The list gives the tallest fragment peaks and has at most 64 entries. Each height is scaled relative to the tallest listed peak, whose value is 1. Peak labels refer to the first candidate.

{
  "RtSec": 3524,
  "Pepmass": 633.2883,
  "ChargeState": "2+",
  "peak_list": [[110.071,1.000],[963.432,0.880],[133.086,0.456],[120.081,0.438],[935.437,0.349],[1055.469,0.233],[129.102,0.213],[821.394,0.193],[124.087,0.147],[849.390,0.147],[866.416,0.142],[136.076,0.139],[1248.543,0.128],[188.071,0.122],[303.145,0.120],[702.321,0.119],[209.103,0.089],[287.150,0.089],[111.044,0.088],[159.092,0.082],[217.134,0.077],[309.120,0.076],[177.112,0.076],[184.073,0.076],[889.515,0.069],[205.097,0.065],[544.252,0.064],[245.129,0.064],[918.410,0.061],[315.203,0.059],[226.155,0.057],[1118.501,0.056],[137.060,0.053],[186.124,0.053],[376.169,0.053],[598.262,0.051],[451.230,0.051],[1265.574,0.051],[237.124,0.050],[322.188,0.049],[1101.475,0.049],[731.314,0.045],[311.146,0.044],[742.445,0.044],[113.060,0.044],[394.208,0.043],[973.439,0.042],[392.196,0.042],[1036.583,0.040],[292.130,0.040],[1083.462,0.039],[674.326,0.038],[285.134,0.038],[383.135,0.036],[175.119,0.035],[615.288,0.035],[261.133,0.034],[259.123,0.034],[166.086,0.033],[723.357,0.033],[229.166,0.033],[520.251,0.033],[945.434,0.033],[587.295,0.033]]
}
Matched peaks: 166.086 (y1 +F), 303.145 (y2 +H), 544.252 (b4), 615.288 (b5 +A), 702.321 (b6 +S), 849.390 (b7 +F), 963.432 (b8 +N), 285.134 (y2-H2O), 598.262 (b5-NH3), 1083.462 (b9-NH3), 587.295 (a5), 674.326 (a6), 821.394 (a7), 935.437 (a8), 1265.574 (precursor), 110.071 (Imm-H), 120.081 (Imm-F)
Possible peptides: {"[-17.0265]-QEFRASFNHF": "99%"}
PTMs: cyclisation to pyroglutamate on the N-terminus
Formula: C59H76N16O16
Precursor mass error: -0.4 ppm
Share of listed intensity explained: 50%
Cleavages seen: 6 of 9
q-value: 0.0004
From protein: Alpha-actinin-4 (ACTN4, O43707)
Location: 768-777
Observed mass: 1264.562 Da

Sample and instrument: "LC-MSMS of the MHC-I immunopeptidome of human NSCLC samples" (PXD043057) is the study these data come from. Species sampled: Homo sapiens. Recorded for this sample: material: lung tumor tissue; clinical group: non-small cell lung carcinoma; extract: MHC class I immunoprecipitation (W6/32), eluted peptides. Measurement was carried out with no protease digestion. MS used: orbitrap.